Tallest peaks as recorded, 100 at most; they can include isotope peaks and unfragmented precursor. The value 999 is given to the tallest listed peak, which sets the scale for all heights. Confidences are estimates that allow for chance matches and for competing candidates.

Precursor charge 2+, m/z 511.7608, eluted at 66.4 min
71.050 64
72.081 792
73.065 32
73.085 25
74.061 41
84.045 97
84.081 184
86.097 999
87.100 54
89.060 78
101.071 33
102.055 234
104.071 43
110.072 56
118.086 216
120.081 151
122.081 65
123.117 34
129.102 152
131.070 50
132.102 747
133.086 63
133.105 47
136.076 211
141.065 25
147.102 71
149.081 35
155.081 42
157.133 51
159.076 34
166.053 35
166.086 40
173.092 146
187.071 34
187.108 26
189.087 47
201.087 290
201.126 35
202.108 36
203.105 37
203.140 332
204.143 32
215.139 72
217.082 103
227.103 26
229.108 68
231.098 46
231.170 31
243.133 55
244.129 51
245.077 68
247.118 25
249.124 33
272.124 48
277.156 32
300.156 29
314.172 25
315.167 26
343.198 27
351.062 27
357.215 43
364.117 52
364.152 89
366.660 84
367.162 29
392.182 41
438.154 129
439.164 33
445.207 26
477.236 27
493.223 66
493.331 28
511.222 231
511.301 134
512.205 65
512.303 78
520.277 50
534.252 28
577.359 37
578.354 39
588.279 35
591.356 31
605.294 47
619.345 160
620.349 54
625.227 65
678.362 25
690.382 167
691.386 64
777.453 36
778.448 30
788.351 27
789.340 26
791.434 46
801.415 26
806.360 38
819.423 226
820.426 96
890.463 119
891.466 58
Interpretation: AEYLGANSVV (0.99)
Molecular formula: C45H71N11O16; Theoretical neutral mass: 1021.5080 Da; Precursor mass error: -1.0 ppm; From protein: Amidophosphoribosyltransferase (PPAT, Q06203); Stretches of unproven order: A1-E2, N7-S8
Marked peaks:
mz,ion
72.081,Imm-V
73.085,Imm-V isotope
84.045,Imm-E-H2O
86.097,Imm-L/I
87.100,Imm-L/I isotope
102.055,Imm-E
118.086,y1
136.076,Imm-Y
173.092,a2
201.087,b2
364.152,b3
477.236,b4
534.252,b5
605.294,b6
788.351,b8-H2O
789.340,b8-NH3
806.360,b8

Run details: Organism(s): Homo sapiens. Recorded for this sample: strain: HMy2.C1R transfected with HLA-B*40:02; material: B lymphoblastoid cells; extract: HLA class I-bound peptides (W6/32 immunoaffinity, acid elution). Sample preparation did not include digestion with a protease. Spectra were recorded on Q Exactive using HCD fragmentation.